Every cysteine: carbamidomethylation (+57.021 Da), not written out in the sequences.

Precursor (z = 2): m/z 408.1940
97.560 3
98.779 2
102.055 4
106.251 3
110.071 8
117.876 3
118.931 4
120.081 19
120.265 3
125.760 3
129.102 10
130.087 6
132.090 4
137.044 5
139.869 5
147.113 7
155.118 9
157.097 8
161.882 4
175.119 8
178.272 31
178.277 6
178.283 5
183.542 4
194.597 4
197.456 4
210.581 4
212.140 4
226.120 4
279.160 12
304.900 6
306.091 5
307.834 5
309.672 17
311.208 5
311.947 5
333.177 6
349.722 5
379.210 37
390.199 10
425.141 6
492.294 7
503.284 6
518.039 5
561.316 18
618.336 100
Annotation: 175.119 -> y1 +R | 379.210 -> y3 +FG | 492.294 -> y4 +I | 157.097 -> b2 +VG | 561.316 -> y5-H3PO4 | 618.336 -> y6-H3PO4 | 309.672 -> y6-H3PO4++ | 226.120 -> b3-H3PO4 | 306.091 -> b3-H2O | 129.102 -> a2 | 120.081 -> F immonium
Putative IDs: {"VGS[+79.9663]IFGR": "99%"}
Calculated monoisotopic mass: 814.3739 Da; Explained intensity: 53%; Backbone bonds with an ion: 4 of 6; Neutral mass: 814.373 Da

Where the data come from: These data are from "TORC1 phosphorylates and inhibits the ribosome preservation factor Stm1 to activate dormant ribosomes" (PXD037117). Organisms in this study: Saccharomyces cerevisiae and Homo sapiens. Experimental condition: extract: phosphopeptides (Fe(III)-IMAC enrichment). MS/MS acquired on Orbitrap Fusion Lumos.